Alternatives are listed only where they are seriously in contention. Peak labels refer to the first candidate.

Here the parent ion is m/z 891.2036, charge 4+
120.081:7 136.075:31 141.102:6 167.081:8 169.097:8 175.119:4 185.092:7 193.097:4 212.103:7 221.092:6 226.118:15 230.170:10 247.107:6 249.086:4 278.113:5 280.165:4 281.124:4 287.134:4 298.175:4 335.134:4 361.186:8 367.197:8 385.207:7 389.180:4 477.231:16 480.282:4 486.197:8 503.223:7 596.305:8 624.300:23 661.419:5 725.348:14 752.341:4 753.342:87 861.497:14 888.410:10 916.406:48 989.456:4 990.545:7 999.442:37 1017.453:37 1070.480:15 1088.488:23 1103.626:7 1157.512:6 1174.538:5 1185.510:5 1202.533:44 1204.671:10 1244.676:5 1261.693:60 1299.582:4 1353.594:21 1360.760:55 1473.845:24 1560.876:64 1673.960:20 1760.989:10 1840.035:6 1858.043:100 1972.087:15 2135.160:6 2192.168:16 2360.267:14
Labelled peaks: y1 +R 175.119, y3 +K[TMT6plex]E 661.419, y5 +AE 861.497, y6 +E 990.545, y7 +L 1103.626, y8 +T 1204.671, y9 +G 1261.693, y10 +V 1360.760, y11 +I 1473.845, y12 +S 1560.876, y13 +I 1673.960, y14 +S 1760.989, y15 +P 1858.043, y16 +N 1972.087, y17 +Y 2135.160, y18 +G 2192.168, y20 +PA 2360.267, b2 +[TMT6plex]-SC[Carbamidomethyl] 477.231, b3 +F 624.300, b4 +E 753.342, b5 +Y 916.406, b6 +T 1017.453, b7 +A 1088.488, b8 +N 1202.533, b9 +P 1299.582, y2-NH3 287.134, y9-NH3 1244.676, y15-H2O 1840.035, b6-H2O 999.442, b7-H2O 1070.480, b8-NH3 1185.510, b10-NH3 1353.594, a3 596.305, a4 725.348, a5 888.410, a6 989.456, a8 1174.538, int PA-CO 141.102, int PS-H2O 167.081, int PA 169.097, int PS 185.092, int GY-CO 193.097, int NP 212.103, int GY 221.092, int PAG 226.118, int YN 278.113, int PSI-H2O 280.165, int PSI 298.175, int GYN 335.134, int PSIS 385.207, int PAGY 389.180, int PAGYN 503.223, immonium F 120.081, immonium Y 136.075, intact tag 230.170
Leading candidate: [TMT6plex]-SC[Carbamidomethyl]FEYTANPAGYNPSISIVGTLEAEK[TMT6plex]ER (99%)
Theoretical neutral mass: 3560.7863 Da | Error: -0.3 ppm | Matched intensity: 95% | Source protein: Integrin alpha-6 (ITGA6, P23229) | Position in protein: 540-567

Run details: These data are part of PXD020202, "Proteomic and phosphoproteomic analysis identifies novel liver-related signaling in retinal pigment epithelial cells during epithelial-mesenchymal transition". Sampled organism(s): Homo sapiens. The sample: strain: hiPSC-derived retinal pigment epithelium (from IMR-90 fibroblast iPSCs); material: cells. Proteolytic enzyme: trypsin. Instrument: Q Exactive. Processing: isotope clusters collapsed and converted to charge 1; other peaks left as measured.